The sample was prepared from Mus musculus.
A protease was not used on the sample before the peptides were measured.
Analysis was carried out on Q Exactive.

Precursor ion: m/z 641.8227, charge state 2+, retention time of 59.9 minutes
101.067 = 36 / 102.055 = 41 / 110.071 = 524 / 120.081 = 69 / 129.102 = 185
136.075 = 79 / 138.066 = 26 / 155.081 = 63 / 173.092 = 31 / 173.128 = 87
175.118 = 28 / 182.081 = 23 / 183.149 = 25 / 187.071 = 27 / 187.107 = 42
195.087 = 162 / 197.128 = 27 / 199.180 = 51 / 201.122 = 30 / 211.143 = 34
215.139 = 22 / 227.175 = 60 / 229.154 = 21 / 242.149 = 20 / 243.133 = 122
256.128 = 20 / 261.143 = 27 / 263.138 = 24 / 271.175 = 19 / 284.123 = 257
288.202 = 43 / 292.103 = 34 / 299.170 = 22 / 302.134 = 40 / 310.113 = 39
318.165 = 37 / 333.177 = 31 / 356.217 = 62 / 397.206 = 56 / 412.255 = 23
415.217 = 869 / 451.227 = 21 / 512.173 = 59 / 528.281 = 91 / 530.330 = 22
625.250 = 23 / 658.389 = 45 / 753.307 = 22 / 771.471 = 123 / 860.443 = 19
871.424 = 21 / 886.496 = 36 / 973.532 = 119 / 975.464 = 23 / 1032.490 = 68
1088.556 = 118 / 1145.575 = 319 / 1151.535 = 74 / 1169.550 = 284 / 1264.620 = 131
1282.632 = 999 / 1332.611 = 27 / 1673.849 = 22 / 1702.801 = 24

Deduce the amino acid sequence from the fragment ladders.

The precursor ion at m/z 641.8227 carries charge 2+, so its neutral mass is 1281.631 Da.

For the y series, read from the C-terminus and start from water plus a proton (19.018):
y2 288.202: +269.184 = maybe L/I + R; order not shown
y4 530.330: +242.128 = maybe E + L/I, or K + N; order not shown
y5 658.389: +128.059 = Q
y6 771.471: +113.082 = L/I
y7 886.496: +115.025 = D
y8 973.532: +87.036 = S
y9 1088.556: +115.024 = D
y10 1145.575: +57.019 = G
Mass difference, last y ion to MH+: 137.06 = H

Here is the b series, read from the N-terminus and starting from a proton (1.007):
b2 195.087: +194.080 = maybe G + H; order not shown
b3 310.113: +115.026 = D
b5 512.173: +202.060 = maybe A + M, or D + S; order not shown
b6 625.250: +113.077 = L/I
b7 753.307: +128.057 = Q
b(n) 1151.535: +398.228 = a stretch that the mass alone does not identify
Mass difference, last b ion to MH+ minus H2O: 113.09 = L/I

Across the two ladders, b 1151.535 to the complement of y 288.202: 156.09 = R

Putting the steps together: HGDSDLQ<gap 242.128>RL. This is not a full sequence. Mass does not tell L from I, so L stands for either.

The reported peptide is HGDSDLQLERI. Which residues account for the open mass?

- LE: calculated 242.127, observed 242.128
Total: 1281.631 Da calculated, 1281.631 Da from the precursor.

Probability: 99%
Peak identities: {"y2": 288.202, "y4": 530.330, "y5": 658.389, "y6": 771.471, "y7": 886.496, "y8": 973.532, "y9": 1088.556, "y10": 1145.575, "b2": 195.087, "b3": 310.113, "b5": 512.173, "b6": 625.250, "b7": 753.307, "b10": 1151.535, "y2-17": 271.175, "b3-18": 292.103, "precursor": 1282.632, "imm(E)": 102.055, "imm(H)": 110.071}